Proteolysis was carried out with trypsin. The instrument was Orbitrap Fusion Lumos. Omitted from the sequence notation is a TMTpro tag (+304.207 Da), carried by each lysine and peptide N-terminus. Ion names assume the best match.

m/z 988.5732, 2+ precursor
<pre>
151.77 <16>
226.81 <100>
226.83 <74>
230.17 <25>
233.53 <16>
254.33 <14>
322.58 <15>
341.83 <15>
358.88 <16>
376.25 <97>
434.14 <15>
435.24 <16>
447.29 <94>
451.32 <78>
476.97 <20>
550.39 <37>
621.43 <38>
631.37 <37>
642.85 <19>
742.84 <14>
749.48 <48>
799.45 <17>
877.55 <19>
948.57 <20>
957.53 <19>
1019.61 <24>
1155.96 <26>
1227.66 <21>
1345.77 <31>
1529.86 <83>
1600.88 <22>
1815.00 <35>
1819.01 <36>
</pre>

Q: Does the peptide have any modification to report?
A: No, none to report.

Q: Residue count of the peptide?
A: Residues: 16.

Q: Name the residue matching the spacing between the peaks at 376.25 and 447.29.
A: Gap 71.04: alanine (A), residue mass 71.04.

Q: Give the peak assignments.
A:
  451.32 y1
  550.39 y2
  621.43 y3
  749.48 y5
  877.55 y6
  948.57 y7
  1019.61 y8
  1345.77 y12
  1529.86 y14
  1600.88 y15
  376.25 b1
  447.29 b2
  631.37 b4
  799.45 b6
  957.53 b8
  1227.66 b11

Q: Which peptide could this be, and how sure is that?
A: AAPSPAASAAQGAAVK
P(correct): 99%

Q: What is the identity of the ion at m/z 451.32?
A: Peak at m/z 451.32, assigned y1: the last residue (K), charge 1+.

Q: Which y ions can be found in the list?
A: y1, y2, y3, y5, y6, y7, y8, y12, y14 and y15.

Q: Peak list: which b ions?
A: b1, b2, b4, b6, b8 and b11.

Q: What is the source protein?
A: Uncharacterized protein (Bd2687, Q6MJT1), residues 220 to 235.